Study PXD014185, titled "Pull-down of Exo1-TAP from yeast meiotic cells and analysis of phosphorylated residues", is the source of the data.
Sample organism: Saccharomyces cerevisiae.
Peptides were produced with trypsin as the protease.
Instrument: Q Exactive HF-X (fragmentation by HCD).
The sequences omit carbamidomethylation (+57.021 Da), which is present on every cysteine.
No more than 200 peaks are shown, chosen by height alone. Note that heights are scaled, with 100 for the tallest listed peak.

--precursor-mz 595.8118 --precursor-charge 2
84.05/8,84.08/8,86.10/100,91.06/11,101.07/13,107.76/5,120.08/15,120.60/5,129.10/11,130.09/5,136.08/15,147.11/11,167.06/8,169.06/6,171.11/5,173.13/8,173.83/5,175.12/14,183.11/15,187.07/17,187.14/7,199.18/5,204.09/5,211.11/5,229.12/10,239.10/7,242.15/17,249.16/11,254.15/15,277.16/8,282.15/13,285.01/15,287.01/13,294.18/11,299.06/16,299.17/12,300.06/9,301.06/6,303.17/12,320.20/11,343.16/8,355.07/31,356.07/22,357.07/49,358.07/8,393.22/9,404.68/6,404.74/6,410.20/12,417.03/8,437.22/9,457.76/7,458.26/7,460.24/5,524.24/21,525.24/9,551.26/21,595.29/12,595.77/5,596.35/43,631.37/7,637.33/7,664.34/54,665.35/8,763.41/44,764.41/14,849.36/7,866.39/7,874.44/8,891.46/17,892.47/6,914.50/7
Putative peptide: EGLQVLNFDR (prob. 0.99)
Molecular formula: C52H83N15O17; Matched intensity: 40%; Bond coverage: 7 of 9; Protein match: ATP-dependent DNA helicase PIF1 (PIF1, P07271); Protein positions: 739-748; Neutral mass: 1189.609 Da; Residues whose order the peaks leave open: E1-G2, F8-D9
Assignments:
ion	m/z
imm L/I	86.10
y5+	664.34
y6+	763.41
y4+	551.26
y7+	891.46
b2+	187.07
imm F	120.08
y1+	175.12
y6+ M+1	764.41
b3-H2O+	282.15
imm Q	101.07
GLQ internal	299.17
b4-H2O+	410.20
y3+	437.22
imm E-H2O	84.05
y5+ M+1	665.35
y7-NH3+	874.44
y7+ M+1	892.47
b2-H2O+	169.06